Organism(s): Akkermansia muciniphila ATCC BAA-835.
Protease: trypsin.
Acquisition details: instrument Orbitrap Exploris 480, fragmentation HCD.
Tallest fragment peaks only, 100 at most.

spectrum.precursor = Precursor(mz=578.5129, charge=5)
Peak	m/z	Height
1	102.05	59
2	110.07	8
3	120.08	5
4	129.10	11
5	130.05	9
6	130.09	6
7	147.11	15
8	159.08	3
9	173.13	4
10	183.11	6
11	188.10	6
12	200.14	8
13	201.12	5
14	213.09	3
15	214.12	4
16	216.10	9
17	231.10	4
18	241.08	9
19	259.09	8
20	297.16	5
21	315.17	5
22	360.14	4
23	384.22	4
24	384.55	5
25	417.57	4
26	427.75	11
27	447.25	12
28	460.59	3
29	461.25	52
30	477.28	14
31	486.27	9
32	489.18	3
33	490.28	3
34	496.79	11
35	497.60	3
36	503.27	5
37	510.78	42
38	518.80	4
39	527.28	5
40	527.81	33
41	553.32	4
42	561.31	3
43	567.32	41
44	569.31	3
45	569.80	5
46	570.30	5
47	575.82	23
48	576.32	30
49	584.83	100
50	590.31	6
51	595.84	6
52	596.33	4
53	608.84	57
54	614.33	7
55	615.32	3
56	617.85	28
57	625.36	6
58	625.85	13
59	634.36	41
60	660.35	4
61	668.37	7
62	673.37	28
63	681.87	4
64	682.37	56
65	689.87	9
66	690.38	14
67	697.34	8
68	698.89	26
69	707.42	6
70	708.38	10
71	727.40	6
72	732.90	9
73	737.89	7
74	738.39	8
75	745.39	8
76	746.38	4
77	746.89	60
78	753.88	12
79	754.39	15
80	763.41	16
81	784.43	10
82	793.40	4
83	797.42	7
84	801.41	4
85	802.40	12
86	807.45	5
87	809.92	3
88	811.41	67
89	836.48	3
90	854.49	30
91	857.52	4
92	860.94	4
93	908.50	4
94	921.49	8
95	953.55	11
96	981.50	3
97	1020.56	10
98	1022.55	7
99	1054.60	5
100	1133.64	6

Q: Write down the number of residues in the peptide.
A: 24 residues.

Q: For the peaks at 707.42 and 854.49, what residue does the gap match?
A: The gap amounts to 147.07; the matching residue is phenylalanine (F) at residue mass 147.07.

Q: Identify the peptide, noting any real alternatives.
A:
  SRLEQLGHVLTEEEVNTVFERFKK - very high

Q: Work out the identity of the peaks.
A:
584.83: y9++
811.41: b14++
746.89: b13++
102.05: Imm-E
608.84: b11-H2O++
682.37: b12++
461.25: b8++
510.78: b9++
567.32: b10++
634.36: y10++
527.81: y8++
854.49: y6
576.32: y9-NH3++
617.85: b11++
673.37: b12-H2O++
698.89: y11++
575.82: y9-H2O++
763.41: y12++
147.11: y1
477.28: y7++
690.38: y11-NH3++
625.85: y10-NH3++
802.40: b14-H2O++
953.55: y7
129.10: y1-H2O
427.75: y6++
784.43: b7
1020.56: b9
486.27: b4
216.10: internal NT
689.87: y11-H2O++
241.08: internal EE-H2O
110.07: Imm-H
921.49: b8
738.39: b13-NH3++
259.09: internal EE
737.89: b13-H2O++
614.33: b5
625.36: y10-H2O++
1133.64: b10
727.40: b6
130.09: y1-NH3
183.11: internal TV-H2O
188.10: internal NT-CO
707.42: y5
120.08: Imm-F
201.12: internal TV
315.17: internal VNT
297.16: internal VNT-H2O
1054.60: y8
214.12: internal VN
231.10: internal TE
860.94: b15++
518.80: y8-H2O++
173.13: internal TV-CO
360.14: internal TEE
489.18: internal TEEE
561.31: internal ERFK
836.48: y6-H2O
213.09: internal TE-H2O

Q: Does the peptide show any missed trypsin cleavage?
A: Yes, 3: after R2, R21 and K23.